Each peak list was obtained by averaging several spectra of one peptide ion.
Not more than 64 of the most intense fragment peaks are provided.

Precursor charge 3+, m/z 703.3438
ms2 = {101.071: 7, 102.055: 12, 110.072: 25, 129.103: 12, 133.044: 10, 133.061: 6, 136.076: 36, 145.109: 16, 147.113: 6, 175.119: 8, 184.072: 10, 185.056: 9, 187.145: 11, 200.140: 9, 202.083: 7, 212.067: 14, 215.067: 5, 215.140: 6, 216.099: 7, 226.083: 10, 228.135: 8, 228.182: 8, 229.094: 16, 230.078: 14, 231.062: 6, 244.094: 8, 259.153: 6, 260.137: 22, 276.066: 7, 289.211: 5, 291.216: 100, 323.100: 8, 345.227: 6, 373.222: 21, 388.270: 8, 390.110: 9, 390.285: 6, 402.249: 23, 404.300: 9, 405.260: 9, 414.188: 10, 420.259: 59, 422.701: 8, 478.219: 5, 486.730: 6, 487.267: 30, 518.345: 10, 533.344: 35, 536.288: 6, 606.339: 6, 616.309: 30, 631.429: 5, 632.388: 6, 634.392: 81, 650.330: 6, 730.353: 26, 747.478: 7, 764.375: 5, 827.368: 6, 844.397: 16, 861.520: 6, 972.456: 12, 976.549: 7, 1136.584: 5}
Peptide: [+144.1021]-DINENNQC[+57.0215]DNITIEK[+144.1021]
Posterior probability: 99%
PTMs: an iTRAQ 4-plex tag on the N-terminus, carbamidomethylation on C8 and an iTRAQ 4-plex tag on K15
Formula: C80[13C]6H142N24[15N]2O33S
Share of listed intensity explained: 71%
Order not fixed by the main ion series: none
Fragment ions:
- y(1), 291.216
- y(2), 420.259
- y(3), 533.344
- y(4), 634.392
- y(5), 747.478
- y(6), 861.520
- y(7), 976.549
- y(8), 1136.584
- b(1), 260.137
- b(2), 373.222
- b(3), 487.267
- b(4), 616.309
- b(5), 730.353
- b(6), 844.397
- b(7), 972.456
- y(2)-18, 402.249
- b(6)-17, 827.368
- a(2), 345.227
- internal-IT-28, 187.145
- internal-IN-28, 200.140
- internal-DN-28, 202.083
- internal-IT, 215.140
- internal-NE-28, 216.099
- internal-NE-18, 226.083
- internal-IN, 228.135
- internal-NN, 229.094
- internal-DN, 230.078
- internal-NE, 244.094
- internal-C[+57.0215]D, 276.066
- internal-C[+57.0215]DN, 390.110
- imm. Q, 101.071
- imm. E, 102.055
- imm. C(cam), 133.044
- intact tag, 145.109

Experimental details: The sample under study is from Plasmodium falciparum. MS2 fragmentation method: HCD.